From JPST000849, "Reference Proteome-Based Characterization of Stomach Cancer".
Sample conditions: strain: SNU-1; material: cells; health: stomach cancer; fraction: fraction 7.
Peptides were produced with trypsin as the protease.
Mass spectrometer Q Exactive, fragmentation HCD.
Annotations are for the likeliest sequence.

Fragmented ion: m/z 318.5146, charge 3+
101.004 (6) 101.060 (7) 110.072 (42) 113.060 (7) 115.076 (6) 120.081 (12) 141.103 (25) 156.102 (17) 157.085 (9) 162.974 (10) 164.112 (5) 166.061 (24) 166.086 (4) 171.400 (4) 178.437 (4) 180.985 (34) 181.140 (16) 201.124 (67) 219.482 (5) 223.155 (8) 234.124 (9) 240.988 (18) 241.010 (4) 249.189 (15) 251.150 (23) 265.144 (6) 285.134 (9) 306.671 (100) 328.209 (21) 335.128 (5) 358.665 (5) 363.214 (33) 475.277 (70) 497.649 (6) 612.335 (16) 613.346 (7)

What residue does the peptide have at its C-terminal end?
That is arginine (R).

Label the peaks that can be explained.
- 306.67: y4^2+
- 475.28: y3
- 201.12: a2
- 110.07: imm H
- 363.21: y5^2+
- 251.15: IH internal
- 328.21: y2
- 612.34: y4
- 181.14: y1
- 120.08: imm F
- 285.13: HF internal
- 223.16: IH-CO internal
- 164.11: y1-NH3

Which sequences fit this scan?
DIIHFFR(+6) [0.99]